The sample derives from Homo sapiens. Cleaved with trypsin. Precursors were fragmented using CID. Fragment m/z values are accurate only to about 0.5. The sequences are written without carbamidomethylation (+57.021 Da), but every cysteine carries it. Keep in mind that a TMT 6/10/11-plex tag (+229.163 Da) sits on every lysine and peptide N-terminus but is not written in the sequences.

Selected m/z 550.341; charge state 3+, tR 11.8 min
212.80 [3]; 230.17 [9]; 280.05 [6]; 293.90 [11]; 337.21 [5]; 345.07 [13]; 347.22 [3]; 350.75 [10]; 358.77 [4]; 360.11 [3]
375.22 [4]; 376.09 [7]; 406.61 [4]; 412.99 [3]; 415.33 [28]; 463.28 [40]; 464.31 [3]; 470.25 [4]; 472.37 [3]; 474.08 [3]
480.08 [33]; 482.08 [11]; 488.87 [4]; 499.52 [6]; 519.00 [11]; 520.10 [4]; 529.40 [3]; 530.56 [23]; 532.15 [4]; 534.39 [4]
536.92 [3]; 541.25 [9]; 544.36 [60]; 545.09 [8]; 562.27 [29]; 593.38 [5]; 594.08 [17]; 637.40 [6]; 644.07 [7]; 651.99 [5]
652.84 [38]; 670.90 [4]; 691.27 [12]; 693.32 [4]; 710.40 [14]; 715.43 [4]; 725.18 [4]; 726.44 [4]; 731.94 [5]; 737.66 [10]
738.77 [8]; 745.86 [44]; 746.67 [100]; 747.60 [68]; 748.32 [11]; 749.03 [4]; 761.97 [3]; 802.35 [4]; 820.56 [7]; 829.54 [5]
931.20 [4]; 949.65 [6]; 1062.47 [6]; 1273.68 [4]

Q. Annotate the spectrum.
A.
293.90,b1++
350.75,b2++
376.09,y1+
415.33,b3++
463.28,y2+
464.31,y2+ isotope
480.08,b4++
562.27,y3+
594.08,b6++
637.40,b7++
691.27,y4+
820.56,y5+
829.54,b3+
1062.47,y7+
1273.68,b7+

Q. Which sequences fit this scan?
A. KLEEEVSK
Est. probability: 99%

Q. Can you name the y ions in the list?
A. y1, y2, y3, y4, y5 and y7.

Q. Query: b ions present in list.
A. b1, b2, b3, b4, b6 and b7.